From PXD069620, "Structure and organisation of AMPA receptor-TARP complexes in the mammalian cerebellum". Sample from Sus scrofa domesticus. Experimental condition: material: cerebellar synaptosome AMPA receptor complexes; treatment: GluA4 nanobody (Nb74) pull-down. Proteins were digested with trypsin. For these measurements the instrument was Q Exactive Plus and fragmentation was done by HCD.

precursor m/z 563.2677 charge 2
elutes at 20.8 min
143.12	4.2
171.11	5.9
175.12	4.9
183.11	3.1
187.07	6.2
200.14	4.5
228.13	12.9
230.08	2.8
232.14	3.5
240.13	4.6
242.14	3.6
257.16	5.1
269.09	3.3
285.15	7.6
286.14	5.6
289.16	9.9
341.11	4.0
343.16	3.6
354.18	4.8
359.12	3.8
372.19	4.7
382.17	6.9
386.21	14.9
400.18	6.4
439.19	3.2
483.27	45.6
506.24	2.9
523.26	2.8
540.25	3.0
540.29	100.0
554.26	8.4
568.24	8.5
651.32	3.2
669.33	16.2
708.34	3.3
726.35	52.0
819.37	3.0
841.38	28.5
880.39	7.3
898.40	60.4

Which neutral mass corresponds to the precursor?
1124.521 Da [(m/z − 1.00728) × 2].

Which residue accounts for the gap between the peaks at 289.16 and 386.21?
Spacing 97.05 -> proline (P), residue mass 97.05.

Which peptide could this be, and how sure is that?
GGLGDGEGPPGGR
Probability: 0.99

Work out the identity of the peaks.
m/z 175.12: y1 +R
m/z 232.14: y2 +G
m/z 289.16: y3 +G
m/z 386.21: y4 +P
m/z 483.27: y5 +P
m/z 540.29: y6 +G
m/z 669.33: y7 +E
m/z 726.35: y8 +G
m/z 841.38: y9 +D
m/z 898.40: y10 +G
m/z 506.24: y11^2+ +L
m/z 228.13: b3 +GGL
m/z 285.15: b4 +G
m/z 400.18: b5 +D
m/z 523.26: y6-NH3
m/z 651.32: y7-H2O
m/z 708.34: y8-H2O
m/z 880.39: y10-H2O
m/z 382.17: b5-H2O
m/z 439.19: b6-H2O
m/z 568.24: b7-H2O
m/z 819.37: b10-H2O
m/z 200.14: a3
m/z 257.16: a4
m/z 372.19: a5
m/z 554.26: p-H2O^2+
m/z 143.12: internal GL-CO
m/z 171.11: internal GL
m/z 187.07: internal GE
m/z 230.08: internal GDG
m/z 286.14: internal LGD
m/z 343.16: internal GLGD
m/z 359.12: internal GDGE

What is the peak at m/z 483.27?
The peak at m/z 483.27 is assigned to y5, which represents the last 5 residues (PPGGR), charge 1+.